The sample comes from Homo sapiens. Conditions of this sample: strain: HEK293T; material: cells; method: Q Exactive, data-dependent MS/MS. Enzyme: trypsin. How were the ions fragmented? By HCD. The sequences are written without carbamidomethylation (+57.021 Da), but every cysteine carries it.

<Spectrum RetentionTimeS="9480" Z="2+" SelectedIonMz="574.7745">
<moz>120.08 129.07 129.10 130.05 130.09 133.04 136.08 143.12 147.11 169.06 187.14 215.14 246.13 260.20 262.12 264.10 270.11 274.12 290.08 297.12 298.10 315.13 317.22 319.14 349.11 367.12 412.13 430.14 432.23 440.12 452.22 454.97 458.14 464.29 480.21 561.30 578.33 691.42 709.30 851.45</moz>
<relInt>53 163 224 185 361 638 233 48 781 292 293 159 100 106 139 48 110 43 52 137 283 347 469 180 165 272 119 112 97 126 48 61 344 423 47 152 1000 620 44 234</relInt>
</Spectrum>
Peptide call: [Gln->pyro-Glu]-QGECLNFGIK
Conf.: 0.99
Other possibilities: none
PTMs: cyclisation to pyroglutamate on the N-terminus
Chemical formula: C50H77N13O16S
Mass error: +1.1 ppm
Explained intensity: 75%
Backbone bonds with an ion: 8 of 9
Protein: Zinc finger CCCH domain-containing protein 11A (ZC3H11A, O75152)
Location: 206-215
Organism: Homo sapiens
Residues the ladder does not order: Q1-G2
Explained peaks:
m/z 578.33: y5
m/z 147.11: y1
m/z 133.04: immonium C(cam)
m/z 691.42: y6
m/z 317.22: y3
m/z 464.29: y4
m/z 130.09: y1-NH3
m/z 458.14: b4
m/z 169.06: b2
m/z 298.10: b3
m/z 851.45: y7
m/z 129.10: y1-H2O
m/z 319.14: internal NFG
m/z 561.30: y5-NH3
m/z 262.12: internal NF
m/z 440.12: b4-H2O
m/z 430.14: a4
m/z 270.11: a3
m/z 260.20: y2
m/z 246.13: internal CL-CO
m/z 432.23: internal LNFG
m/z 120.08: immonium F
m/z 290.08: internal EC
m/z 274.12: internal CL